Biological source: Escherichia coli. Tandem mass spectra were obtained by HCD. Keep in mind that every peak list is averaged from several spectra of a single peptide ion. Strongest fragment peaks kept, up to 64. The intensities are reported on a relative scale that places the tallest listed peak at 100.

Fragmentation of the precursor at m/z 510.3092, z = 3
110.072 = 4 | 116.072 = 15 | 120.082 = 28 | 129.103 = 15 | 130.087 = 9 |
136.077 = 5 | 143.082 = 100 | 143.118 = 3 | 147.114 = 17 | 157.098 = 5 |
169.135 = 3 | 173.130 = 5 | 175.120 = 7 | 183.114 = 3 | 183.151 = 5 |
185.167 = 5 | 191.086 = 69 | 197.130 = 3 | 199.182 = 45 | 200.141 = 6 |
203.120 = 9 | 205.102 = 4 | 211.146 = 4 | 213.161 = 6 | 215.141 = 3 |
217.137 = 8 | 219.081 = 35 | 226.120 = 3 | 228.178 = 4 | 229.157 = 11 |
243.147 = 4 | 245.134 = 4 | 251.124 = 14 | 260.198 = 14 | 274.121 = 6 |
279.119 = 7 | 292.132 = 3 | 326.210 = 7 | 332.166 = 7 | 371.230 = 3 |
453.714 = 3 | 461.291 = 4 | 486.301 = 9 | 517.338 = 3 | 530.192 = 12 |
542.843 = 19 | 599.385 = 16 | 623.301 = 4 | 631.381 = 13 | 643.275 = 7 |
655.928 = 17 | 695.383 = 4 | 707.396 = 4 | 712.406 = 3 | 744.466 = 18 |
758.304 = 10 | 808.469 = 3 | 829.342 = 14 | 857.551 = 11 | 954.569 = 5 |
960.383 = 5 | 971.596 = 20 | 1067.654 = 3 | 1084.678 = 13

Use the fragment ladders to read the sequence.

Neutral mass 1527.906 Da (precursor m/z 510.3092, 3+).

y ladder, starting at 19.018 for water plus a proton, read from the C-terminus:
y1 147.114: +128.096 = K
y2 260.198: +113.084 = L/I
y4 517.338: +257.140 = a mass that would fit E + K, or R + T
y5 631.381: +114.043 = N
y6 744.466: +113.085 = L/I
y7 857.551: +113.085 = L/I
y8 971.596: +114.045 = N
y9 1084.678: +113.082 = L/I
Final y -> MH+: 444.24 = an unresolved gap

b fragments, read from the N-terminus, starting with one proton (1.007):
b2 219.081: +218.074 = a mass that would fit A + M(+15.99), or M + S
b3 332.166: +113.085 = L/I

Joining the ladders at b 332.166 and y 1084.678: 113.08 = L/I

These steps get as far as <gap 218.074>LLLNLLN<gap 257.140>LK, leaving the gaps open. L stands for leucine or isoleucine, which have the same mass.

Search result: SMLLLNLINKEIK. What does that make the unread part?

218.074 Da is SM, whose residues add up to 218.073.
257.140 Da is KE, whose residues add up to 257.138.
Total: 1527.906 Da calculated, 1527.906 Da from the precursor.

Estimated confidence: 0.99
Marked peaks: y1-H2O 129.103 | y1-NH3 130.087 | y1 147.114 | a2 191.086 | internal ML-CO 217.137 | b2 219.081 | internal NK 243.147 | internal ML 245.134 | y2 260.198 | b3 332.166 | y3-H2O 371.230 | y8++ 486.301 | y4 517.338 | y9++ 542.843 | y10++ 599.385 | y5 631.381 | y11++ 655.928 | y6 744.466 | y7 857.551 | y8-NH3 954.569 | y8 971.596 | y9-NH3 1067.654 | y9 1084.678